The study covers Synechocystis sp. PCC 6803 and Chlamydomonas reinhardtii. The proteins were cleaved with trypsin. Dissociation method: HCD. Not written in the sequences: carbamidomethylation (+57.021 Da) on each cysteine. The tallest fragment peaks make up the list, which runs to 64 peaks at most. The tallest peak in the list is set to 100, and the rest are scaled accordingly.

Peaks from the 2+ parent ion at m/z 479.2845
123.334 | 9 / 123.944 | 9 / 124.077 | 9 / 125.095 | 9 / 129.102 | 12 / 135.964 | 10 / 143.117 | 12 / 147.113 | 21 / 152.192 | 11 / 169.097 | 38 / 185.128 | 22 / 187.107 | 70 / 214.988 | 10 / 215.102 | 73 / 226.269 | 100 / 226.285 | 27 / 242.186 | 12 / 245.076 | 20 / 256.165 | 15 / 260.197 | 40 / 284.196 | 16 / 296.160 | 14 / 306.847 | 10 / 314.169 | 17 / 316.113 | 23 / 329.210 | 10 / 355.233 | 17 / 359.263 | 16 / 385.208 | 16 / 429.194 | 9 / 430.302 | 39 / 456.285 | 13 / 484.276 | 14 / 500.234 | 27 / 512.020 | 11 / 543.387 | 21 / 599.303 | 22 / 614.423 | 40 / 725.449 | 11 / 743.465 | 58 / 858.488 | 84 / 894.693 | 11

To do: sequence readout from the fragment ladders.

At charge 2+, a precursor m/z of 479.2845 gives a neutral mass of 956.554 Da.

y series, read from the C-terminus, starting from water plus a proton (19.018):
y1 147.113: +128.095 = K
y2 260.197: +113.084 = L/I
y3 359.263: +99.066 = V
y4 430.302: +71.039 = A
y5 543.387: +113.085 = L/I
y6 614.423: +71.036 = A
y7 743.465: +129.042 = E
y8 858.488: +115.023 = D
From: last y ion; to: whole peptide (MH+); difference: 99.07 = V

b series from the N-terminal end, starting value H+ (1.007):
b2 215.102: +214.095 = tentatively D + V, order unknown
b 599.303: +384.201 = a gap of unknown composition
Interval from the last b ion to the full peptide (MH+ less H2O): 340.25 = a gap of unknown composition

For the matched peptide, VDEAIAVLK, the calculated mass is 956.554 Da. The masses do not tell L from I, so that choice is not read from the ladders.

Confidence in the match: very strong, 99%
Peak identities:
y1-H2O 129.10
y1 147.11
internal AI 185.13
a2 187.11
b2 215.10
y2-H2O 242.19
internal DE 245.08
internal AIA 256.17
y2 260.20
internal IAV 284.20
internal EAI-H2O 296.16
internal EAI 314.17
internal DEA 316.11
internal AIAV 355.23
y3 359.26
internal EAIA 385.21
internal DEAI 429.19
y4 430.30
y5 543.39
b6 599.30
y6 614.42
y7-H2O 725.45
y7 743.47
y8 858.49